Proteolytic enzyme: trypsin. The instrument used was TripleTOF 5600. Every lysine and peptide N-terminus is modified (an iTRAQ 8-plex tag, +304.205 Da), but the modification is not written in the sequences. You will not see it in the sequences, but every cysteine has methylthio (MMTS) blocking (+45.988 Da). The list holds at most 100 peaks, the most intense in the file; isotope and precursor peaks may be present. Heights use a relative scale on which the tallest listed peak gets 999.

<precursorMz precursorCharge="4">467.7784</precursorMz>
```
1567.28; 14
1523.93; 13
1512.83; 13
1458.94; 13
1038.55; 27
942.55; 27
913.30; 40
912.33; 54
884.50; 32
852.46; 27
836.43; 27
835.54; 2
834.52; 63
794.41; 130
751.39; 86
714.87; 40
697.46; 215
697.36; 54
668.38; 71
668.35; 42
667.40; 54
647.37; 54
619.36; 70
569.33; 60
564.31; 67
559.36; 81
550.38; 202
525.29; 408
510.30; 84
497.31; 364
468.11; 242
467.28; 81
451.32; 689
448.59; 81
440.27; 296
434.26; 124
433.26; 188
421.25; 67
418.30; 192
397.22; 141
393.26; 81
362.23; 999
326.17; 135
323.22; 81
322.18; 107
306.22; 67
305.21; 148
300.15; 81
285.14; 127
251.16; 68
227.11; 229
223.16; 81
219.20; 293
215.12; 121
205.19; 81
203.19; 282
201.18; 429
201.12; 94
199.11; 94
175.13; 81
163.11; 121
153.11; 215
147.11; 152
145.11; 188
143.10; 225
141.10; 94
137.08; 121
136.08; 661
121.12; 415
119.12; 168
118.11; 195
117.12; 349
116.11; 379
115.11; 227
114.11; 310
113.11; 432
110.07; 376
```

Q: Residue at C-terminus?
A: K, lysine.

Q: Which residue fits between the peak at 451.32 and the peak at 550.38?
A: The gap equals 99.06 and corresponds to valine (V), which has a residue mass of 99.07.

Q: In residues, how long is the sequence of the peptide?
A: 11 residues long.

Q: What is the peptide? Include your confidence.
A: GYPEVALHFVK (confidence 99%)

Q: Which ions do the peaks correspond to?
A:
b1 362.23
y1 451.32
imm Y 136.08
reporter 113.11
reporter 121.12
b2 525.29
reporter 116.11
imm H 110.07
a2 497.31
reporter 117.12
reporter 114.11
reporter 115.11
y3 697.46
y2 550.38
reporter 118.11
reporter 119.12
internal PEV 326.17
internal ALH 322.18
b4 751.39
y7^2 559.36
y4 834.52

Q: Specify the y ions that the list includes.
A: y1, y2, y3, y4 and y7.

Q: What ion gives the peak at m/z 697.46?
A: The annotation at m/z 697.46 is y3, which stands for the last 3 residues (FVK), charge 1+.

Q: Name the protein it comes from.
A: Coatomer subunit alpha (COPA, P53621), residues 633 to 643.